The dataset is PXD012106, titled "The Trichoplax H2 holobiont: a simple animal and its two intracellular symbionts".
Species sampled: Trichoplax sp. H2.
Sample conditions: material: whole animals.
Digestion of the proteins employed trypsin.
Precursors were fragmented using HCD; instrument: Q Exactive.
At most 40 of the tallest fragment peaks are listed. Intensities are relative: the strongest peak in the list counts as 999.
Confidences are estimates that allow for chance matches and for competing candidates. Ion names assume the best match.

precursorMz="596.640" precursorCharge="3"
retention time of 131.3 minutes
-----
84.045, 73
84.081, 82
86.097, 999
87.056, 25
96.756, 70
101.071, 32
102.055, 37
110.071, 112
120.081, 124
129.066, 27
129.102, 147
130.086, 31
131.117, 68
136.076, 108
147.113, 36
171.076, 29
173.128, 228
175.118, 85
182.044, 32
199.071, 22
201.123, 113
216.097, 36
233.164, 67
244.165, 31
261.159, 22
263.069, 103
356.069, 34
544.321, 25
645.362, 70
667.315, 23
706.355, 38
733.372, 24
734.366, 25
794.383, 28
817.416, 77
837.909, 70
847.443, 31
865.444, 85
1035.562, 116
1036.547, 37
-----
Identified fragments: [(84.045, "immonium Q-17"), (86.097, "immonium L/I"), (87.056, "immonium N"), (101.071, "immonium Q"), (110.071, "immonium H"), (136.076, "immonium Y"), (173.128, "a2"), (175.118, "y1"), (201.123, "b2"), (544.321, "y4"), (645.362, "y5"), (794.383, "y14^2"), (837.909, "y15^2"), (847.443, "y7-18"), (865.444, "y7"), (1035.562, "y9")]
Top candidate: ISNDSHVGLGYTQQLR
Probability: 90%
Mods: none | Elemental formula: C76H122N24O26 | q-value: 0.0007 | Protein: Voltage-dependent anion-selective channel protein 2 (TRIADDRAFT_38158, B3S657) | Location: 235-250